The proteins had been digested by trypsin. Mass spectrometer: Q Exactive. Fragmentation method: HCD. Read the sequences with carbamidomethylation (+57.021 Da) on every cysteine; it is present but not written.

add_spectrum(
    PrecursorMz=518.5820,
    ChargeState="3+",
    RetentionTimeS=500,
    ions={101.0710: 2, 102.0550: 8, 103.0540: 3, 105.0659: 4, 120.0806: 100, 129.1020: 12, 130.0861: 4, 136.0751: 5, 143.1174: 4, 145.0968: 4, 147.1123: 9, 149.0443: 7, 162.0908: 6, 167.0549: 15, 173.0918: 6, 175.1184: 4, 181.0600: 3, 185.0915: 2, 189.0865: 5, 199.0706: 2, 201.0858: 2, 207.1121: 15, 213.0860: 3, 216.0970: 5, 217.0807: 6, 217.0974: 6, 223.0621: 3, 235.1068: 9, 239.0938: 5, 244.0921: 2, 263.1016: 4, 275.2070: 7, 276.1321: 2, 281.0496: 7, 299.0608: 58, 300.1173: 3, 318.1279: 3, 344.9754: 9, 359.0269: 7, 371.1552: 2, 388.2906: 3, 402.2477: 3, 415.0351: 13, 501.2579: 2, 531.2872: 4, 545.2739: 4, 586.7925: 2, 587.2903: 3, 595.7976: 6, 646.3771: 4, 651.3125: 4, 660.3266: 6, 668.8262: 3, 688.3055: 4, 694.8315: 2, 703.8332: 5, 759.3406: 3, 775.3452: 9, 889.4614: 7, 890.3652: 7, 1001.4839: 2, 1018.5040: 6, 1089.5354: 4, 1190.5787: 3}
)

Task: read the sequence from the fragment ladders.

Charge 3+ and m/z 518.5820 put the neutral mass of the precursor at 1552.724 Da.

In the y series, reading runs from the C-terminus and begins at water plus a proton (19.018):
y1 147.1123: +128.0945 = K
y2 275.2070: +128.0947 = K
y3 388.2906: +113.0836 = L/I
y5 646.3771: +258.0865 = a gap consistent with E + E
y7 889.4614: +243.0843 = a gap that could be D + Q, or E + N, or G + W
y8 1018.5040: +129.0426 = E
y9 1089.5354: +71.0314 = A
y10 1190.5787: +101.0433 = T
Subtracting the last y ion from MH+: 363.15 = a gap, left open

Sequence with mass gaps: {363.15}TAE{243.0843}{258.0865}LKK. Read L as L or I.

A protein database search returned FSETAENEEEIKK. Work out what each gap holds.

363.15: FSE, 363.143 by calculation
243.0843: NE, 243.086 by calculation
258.0865: EE, 258.085 by calculation
Whole peptide: calculated 1552.726 Da, measured 1552.724.

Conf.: almost certain
Fragment assignments: 102.06 = imm E, 120.08 = imm F, 129.10 = y1-H2O, 130.09 = y1-NH3, 145.10 = TA-CO internal, 147.11 = y1, 173.09 = TA internal, 189.09 = SE-CO internal, 199.07 = SE-H2O internal, 201.09 = AE internal, 207.11 = a2, 216.10 = EN-CO internal, 217.08 = SE internal, 217.10 = b2-H2O, 235.11 = b2, 244.09 = EN internal, 275.21 = y2, 300.12 = SET-H2O internal, 318.13 = SET internal, 388.29 = y3, 545.27 = y9++, 586.79 = y10-H2O++, 595.80 = y10++, 646.38 = y5, 651.31 = y11-H2O++, 694.83 = y12-H2O++, 703.83 = y12++, 889.46 = y7, 1001.48 = y8-NH3, 1018.50 = y8, 1089.54 = y9, 1190.58 = y10